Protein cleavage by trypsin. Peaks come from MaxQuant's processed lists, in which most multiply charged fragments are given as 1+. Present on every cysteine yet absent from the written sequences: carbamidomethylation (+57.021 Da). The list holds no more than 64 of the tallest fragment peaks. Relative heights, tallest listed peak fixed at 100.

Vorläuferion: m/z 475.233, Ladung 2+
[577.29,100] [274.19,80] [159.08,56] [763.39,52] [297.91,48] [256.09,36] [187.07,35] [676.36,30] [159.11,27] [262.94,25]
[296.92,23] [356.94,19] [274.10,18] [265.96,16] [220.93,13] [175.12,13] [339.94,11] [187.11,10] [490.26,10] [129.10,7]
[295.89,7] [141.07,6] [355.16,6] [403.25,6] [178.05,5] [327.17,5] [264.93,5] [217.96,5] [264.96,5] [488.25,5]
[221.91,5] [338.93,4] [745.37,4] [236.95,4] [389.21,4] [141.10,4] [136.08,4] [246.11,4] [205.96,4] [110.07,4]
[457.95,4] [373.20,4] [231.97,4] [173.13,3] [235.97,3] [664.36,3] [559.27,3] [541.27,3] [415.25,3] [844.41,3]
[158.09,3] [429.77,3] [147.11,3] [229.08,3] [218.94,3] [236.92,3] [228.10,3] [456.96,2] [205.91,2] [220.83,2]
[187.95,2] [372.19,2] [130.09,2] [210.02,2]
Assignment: DASVSTDVR [99%]
Modifications: none
Molecular formula: C37H64N12O17
Matched intensity: 62%
Bonds covered: 7 of 8
Marked peaks: y5 577.29, y2 274.19, a2 159.08, y7 763.39, b3-H2O 256.09, b2 187.07, y6 676.36, SV-CO internal 159.11, b3 274.10, y1 175.12, SV internal 187.11, y4 490.26, b4-H2O 355.16, y3 389.21, a3 246.11, y7-H2O^2 373.20, y1-NH3 158.09, y3-NH3 372.19